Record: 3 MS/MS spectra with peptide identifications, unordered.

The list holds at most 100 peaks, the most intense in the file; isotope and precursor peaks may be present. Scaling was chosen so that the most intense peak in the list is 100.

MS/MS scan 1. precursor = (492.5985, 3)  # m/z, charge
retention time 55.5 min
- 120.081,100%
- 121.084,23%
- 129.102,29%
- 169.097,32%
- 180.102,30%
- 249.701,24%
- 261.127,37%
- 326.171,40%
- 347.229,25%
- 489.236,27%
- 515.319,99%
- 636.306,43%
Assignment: LM[Oxidation]VEFPLDPALSK (probable, 90%)
Intensity explained: 89% | Residues whose order the peaks leave open: L1-M2, V3-E4, P6-D8, P9-A10, L11-K13
Matched peaks: y_3 at 347.23 | y_5 at 515.32 | b_2 at 261.13 | b_4 at 489.24 | b_5 at 636.31 | y_1-H2O at 129.10 | internal PA at 169.10 | internal PLD at 326.17 | Imm-F at 120.08 | Imm-F isotope at 121.08

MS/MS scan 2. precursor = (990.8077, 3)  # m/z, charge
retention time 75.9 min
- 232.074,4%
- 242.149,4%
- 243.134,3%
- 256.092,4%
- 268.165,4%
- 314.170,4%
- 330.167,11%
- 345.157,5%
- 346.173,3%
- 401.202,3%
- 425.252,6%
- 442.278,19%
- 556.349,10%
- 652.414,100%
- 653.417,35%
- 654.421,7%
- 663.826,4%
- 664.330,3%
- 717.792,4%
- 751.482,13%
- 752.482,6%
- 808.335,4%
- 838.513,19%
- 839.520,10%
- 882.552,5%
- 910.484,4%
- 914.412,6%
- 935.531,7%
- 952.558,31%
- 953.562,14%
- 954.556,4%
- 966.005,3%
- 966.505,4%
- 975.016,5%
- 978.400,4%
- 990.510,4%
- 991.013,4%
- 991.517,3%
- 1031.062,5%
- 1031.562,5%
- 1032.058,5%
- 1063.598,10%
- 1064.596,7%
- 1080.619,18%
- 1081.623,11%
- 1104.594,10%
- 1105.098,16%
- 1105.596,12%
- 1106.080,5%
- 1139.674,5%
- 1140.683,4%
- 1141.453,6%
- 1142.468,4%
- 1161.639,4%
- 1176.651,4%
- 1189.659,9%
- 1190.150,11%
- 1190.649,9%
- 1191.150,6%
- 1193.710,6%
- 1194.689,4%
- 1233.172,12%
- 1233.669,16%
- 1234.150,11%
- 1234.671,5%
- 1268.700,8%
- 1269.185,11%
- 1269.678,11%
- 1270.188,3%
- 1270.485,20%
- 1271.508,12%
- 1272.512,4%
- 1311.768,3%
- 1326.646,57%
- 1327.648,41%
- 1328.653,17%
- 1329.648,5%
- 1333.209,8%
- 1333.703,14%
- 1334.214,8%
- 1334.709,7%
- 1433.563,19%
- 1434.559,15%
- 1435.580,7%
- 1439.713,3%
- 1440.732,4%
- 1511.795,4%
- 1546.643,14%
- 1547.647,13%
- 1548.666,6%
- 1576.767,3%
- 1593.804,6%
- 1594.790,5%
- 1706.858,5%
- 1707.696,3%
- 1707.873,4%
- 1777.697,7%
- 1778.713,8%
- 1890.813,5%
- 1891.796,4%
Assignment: DSAADFFSHYEYLC[Carbamidomethyl]ALQNSVPLPAVR (confident, 99%)
Intensity explained: 47% | Residues whose order the peaks leave open: D1-H9, C14-A15, P21-L22, P23-R26
Matched peaks: y_4 at 442.28 | y_6 at 652.41 | y_7 at 751.48 | y_8 at 838.51 | y_9 at 952.56 | y_10 at 1080.62 | y_11 at 1193.71 | b_9 at 978.40 | b_10 at 1141.45 | b_11 at 1270.49 | b_12 at 1433.56 | b_13 at 1546.64 | b_15 at 1777.70 | b_16 at 1890.81 | y_4-NH3 at 425.25 | y_9-NH3 at 935.53 | y_10-NH3 at 1063.60 | y_11-NH3 at 1176.65 | b_3-H2O at 256.09 | internal C[Carbamidomethyl]A at 232.07 | internal LQ at 242.15 | internal PAV at 268.17 | internal LC[Carbamidomethyl]A at 345.16 | y_6 isotope at 653.42 | y_6 2nd isotope at 654.42 | y_7 isotope at 752.48 | y_8 isotope at 839.52 | y_9 isotope at 953.56 | y_10-NH3 isotope at 1064.60 | y_10 isotope at 1081.62 | b_12 isotope at 1434.56 | b_13 isotope at 1547.65 | b_15 isotope at 1778.71

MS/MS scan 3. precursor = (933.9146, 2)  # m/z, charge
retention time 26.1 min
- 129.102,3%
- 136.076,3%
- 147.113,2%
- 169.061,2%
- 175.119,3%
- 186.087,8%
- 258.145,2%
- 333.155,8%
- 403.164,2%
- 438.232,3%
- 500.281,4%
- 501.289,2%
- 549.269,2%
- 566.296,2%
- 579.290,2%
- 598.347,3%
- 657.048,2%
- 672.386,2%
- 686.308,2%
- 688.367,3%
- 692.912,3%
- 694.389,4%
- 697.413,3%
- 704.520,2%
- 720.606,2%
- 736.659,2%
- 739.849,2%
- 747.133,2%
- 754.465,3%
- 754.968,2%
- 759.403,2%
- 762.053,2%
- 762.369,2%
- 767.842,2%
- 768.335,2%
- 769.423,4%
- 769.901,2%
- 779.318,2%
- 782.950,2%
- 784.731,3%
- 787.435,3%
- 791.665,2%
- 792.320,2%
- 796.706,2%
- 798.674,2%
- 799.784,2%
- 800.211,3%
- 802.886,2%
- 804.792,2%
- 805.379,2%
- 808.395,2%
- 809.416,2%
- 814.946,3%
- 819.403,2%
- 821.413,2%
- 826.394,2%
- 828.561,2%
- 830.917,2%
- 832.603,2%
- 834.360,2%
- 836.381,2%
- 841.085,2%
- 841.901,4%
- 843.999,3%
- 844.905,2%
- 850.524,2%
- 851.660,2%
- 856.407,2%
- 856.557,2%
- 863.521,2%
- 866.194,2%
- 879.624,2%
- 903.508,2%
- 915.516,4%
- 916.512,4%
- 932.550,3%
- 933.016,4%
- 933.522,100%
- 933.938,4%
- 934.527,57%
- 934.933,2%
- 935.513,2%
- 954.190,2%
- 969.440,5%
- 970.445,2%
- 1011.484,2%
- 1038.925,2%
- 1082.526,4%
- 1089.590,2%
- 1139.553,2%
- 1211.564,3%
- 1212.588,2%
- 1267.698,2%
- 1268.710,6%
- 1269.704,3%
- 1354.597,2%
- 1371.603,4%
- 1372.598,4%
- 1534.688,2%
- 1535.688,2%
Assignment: ANFYC[Carbamidomethyl]ELC[Carbamidomethyl]DKQYQK (confident, 99%)
Intensity explained: 18% | Residues whose order the peaks leave open: A1-N2, Y12-Q13
Matched peaks: y_1 at 147.11 | y_3 at 438.23 | y_4 at 566.30 | y_5 at 694.39 | y_6 at 809.42 | y_7 at 969.44 | y_8 at 1082.53 | y_9 at 1211.56 | y_10 at 1371.60 | y_10++ at 686.31 | y_11 at 1534.69 | y_11++ at 767.84 | b_2 at 186.09 | b_3 at 333.16 | y_1-H2O at 129.10 | y_2-NH3 at 258.15 | y_4-NH3 at 549.27 | y_10-NH3 at 1354.60 | b_2-NH3 at 169.06 | internal C[Carbamidomethyl]EL at 403.16 | Imm-Y at 136.08 | y_7 isotope at 970.45 | y_10 isotope at 1372.60 | y_11 isotope at 1535.69

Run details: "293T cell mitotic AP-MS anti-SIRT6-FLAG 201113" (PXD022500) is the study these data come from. The sample was sourced from Homo sapiens. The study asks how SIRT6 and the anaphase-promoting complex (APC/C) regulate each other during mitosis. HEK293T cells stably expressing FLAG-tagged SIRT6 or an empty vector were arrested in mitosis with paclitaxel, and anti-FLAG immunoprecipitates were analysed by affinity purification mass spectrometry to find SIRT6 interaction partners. Conditions of this sample: strain: HEK293T; material: cells; treatment: paclitaxel (mitotic arrest); time: mitosis; medium: DMEM with 10% fetal bovine serum; extract: anti-FLAG immunoprecipitation, in-gel digest. Proteins were proteolysed with trypsin. The peptide ions were fragmented by HCD; the mass spectrometer was Q Exactive HF.